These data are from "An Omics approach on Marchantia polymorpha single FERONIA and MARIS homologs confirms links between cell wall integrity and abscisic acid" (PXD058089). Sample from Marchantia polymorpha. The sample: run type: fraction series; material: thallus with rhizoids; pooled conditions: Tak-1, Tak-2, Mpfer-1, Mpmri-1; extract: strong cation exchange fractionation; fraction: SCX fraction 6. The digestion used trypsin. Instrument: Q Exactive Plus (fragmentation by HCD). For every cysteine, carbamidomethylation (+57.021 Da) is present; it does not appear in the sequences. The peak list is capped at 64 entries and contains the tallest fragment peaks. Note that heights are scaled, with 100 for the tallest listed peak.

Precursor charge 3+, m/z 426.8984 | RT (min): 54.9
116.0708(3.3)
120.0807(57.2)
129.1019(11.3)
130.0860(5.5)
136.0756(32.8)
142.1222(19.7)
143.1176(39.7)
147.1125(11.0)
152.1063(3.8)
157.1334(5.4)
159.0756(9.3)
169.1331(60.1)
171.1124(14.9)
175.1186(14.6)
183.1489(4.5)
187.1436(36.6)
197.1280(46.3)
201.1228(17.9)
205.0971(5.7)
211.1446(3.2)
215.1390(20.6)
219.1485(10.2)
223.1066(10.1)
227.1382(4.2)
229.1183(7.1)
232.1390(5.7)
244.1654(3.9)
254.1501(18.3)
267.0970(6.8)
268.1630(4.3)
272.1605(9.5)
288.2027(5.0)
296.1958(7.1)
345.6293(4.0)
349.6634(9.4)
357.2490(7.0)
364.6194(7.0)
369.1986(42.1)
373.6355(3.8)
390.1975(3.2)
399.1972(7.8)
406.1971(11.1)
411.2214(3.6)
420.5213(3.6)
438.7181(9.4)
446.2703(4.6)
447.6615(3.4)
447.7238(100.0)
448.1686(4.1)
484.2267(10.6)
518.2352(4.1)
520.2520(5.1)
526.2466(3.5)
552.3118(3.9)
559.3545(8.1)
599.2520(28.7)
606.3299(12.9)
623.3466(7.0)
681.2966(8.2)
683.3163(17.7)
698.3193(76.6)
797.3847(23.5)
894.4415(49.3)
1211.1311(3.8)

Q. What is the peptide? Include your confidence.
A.
* ITGLPVVDDHGR [almost certain, 99%]

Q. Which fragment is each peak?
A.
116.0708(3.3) [none]
120.0807(57.2) [none]
129.1019(11.3) [none]
130.0860(5.5) [none]
136.0756(32.8) [none]
142.1222(19.7) [none]
143.1176(39.7) [internal GL-CO]
147.1125(11.0) [none]
152.1063(3.8) [none]
157.1334(5.4) [none]
159.0756(9.3) [internal TG]
169.1331(60.1) [none]
171.1124(14.9) [internal GL]
175.1186(14.6) [y1]
183.1489(4.5) [internal LP-CO]
187.1436(36.6) [a2]
197.1280(46.3) [b2-H2O]
201.1228(17.9) [none]
205.0971(5.7) [none]
211.1446(3.2) [internal LP]
215.1390(20.6) [b2]
219.1485(10.2) [none]
223.1066(10.1) [none]
227.1382(4.2) [none]
229.1183(7.1) [none]
232.1390(5.7) [y2]
244.1654(3.9) [a3]
254.1501(18.3) [b3-H2O]
267.0970(6.8) [none]
268.1630(4.3) [internal GLP]
272.1605(9.5) [b3]
288.2027(5.0) [none]
296.1958(7.1) [internal PVV]
345.6293(4.0) [none]
349.6634(9.4) [y6²⁺]
357.2490(7.0) [none]
364.6194(7.0) [none]
369.1986(42.1) [y3]
373.6355(3.8) [none]
390.1975(3.2) [none]
399.1972(7.8) [y7²⁺]
406.1971(11.1) [none]
411.2214(3.6) [internal PVVD]
420.5213(3.6) [none]
438.7181(9.4) [y8-H2O²⁺]
446.2703(4.6) [none]
447.6615(3.4) [none]
447.7238(100.0) [y8²⁺]
448.1686(4.1) [none]
484.2267(10.6) [y4]
518.2352(4.1) [none]
520.2520(5.1) [none]
526.2466(3.5) [internal PVVDD]
552.3118(3.9) [none]
559.3545(8.1) [none]
599.2520(28.7) [y5]
606.3299(12.9) [none]
623.3466(7.0) [none]
681.2966(8.2) [y6-NH3]
683.3163(17.7) [none]
698.3193(76.6) [y6]
797.3847(23.5) [y7]
894.4415(49.3) [y8]
1211.1311(3.8) [none]